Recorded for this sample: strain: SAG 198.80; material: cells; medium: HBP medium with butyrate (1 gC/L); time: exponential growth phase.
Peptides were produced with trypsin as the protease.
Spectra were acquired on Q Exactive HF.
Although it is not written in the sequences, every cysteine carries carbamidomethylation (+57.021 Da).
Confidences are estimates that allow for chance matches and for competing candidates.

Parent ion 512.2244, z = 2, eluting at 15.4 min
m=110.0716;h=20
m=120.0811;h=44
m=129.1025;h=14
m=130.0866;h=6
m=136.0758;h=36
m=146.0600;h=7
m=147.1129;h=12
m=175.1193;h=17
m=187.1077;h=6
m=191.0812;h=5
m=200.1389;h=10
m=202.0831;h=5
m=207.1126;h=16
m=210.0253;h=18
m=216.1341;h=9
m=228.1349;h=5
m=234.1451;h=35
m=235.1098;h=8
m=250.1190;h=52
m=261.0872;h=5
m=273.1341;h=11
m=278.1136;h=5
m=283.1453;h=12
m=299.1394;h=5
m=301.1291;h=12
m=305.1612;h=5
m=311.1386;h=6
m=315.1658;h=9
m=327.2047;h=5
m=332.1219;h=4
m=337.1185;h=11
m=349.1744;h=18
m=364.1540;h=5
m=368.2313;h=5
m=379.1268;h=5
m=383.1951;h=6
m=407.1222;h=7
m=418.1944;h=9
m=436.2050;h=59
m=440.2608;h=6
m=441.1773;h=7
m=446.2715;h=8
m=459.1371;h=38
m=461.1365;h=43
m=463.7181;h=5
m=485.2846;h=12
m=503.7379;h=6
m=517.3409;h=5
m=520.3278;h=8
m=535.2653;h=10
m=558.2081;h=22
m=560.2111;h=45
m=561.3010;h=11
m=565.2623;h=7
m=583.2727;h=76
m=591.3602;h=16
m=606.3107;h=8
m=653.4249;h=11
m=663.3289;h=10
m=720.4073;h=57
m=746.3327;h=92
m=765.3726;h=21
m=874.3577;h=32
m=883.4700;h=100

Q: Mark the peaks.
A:
147.11 y1
234.15 y2
349.17 y3
436.21 y4
583.27 y5
746.33 y6
278.11 b2
441.18 b3
129.10 y1-H2O
130.09 y1-NH3
216.13 y2-H2O
418.19 y4-H2O
565.26 y5-H2O
261.09 b2-NH3
250.12 a2
120.08 Imm-F
136.08 Imm-Y

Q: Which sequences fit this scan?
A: NYYFSDSK, almost certain, 99%
Probably co-isolated: HYEAVVFR (2+), giving y1 175.12, b2 301.13, y4 520.33, y5 591.36, y6 720.41, y7 883.47